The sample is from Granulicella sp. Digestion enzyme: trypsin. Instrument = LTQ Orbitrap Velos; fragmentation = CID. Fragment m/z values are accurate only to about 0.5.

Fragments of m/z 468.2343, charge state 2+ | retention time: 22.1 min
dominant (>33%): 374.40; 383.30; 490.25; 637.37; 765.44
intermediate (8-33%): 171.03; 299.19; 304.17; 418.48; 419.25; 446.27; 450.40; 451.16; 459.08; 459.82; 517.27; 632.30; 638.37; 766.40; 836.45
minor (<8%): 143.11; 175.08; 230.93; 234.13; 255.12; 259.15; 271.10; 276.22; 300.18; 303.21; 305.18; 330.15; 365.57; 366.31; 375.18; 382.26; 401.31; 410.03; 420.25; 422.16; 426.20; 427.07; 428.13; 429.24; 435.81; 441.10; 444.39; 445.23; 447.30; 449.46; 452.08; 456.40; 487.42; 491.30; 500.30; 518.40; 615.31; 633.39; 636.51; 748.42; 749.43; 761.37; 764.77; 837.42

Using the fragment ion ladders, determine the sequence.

Neutral mass 934.454 Da (precursor m/z 468.2343, 2+).

From the C-terminus, the y series, with water plus one proton (19.018) as its origin:
y1 175.08: +156.06 = R
y2 304.17: +129.09 = E
y3 419.25: +115.08 = D
y4 490.25: +71.00 = A
y5 637.37: +147.12 = F
y6 765.44: +128.07 = K/Q
y7 836.45: +71.01 = A
What is left from the last y ion to MH+: 99.01 = V

Stepping through the b ions from the N-terminus, beginning from a proton (1.007):
b2 171.03: +170.02 = perhaps A + V, or G + L/I (order unknown)
b3 299.19: +128.16 = K/Q
b4 446.27: +147.08 = F
b5 517.27: +71.00 = A
b6 632.30: +115.03 = D
b7 761.37: +129.07 = E
From: last b ion; to: whole peptide (MH+ - H2O); difference: 156.08 = R

The match is VAQFADER (calculated mass 934.451 Da). Caveat: nothing in these steps tells K from Q.

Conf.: 99%
Fragment annotation:
143.11 → a2
171.03 → b2
175.08 → y1
271.10 → a3
299.19 → b3
304.17 → y2
374.40 → y6-H2O++
383.30 → y6++
419.25 → y3
420.25 → y3 M+1
446.27 → b4
447.30 → b4 M+1
459.08 → precursor-H2O++
490.25 → y4
491.30 → y4 M+1
500.30 → b5-NH3
517.27 → b5
518.40 → b5 M+1
615.31 → b6-NH3
632.30 → b6
633.39 → b6 M+1
637.37 → y5
638.37 → y5 M+1
748.42 → y6-NH3
749.43 → y6-NH3 M+1
761.37 → b7
765.44 → y6
766.40 → y6 M+1
836.45 → y7
837.42 → y7 M+1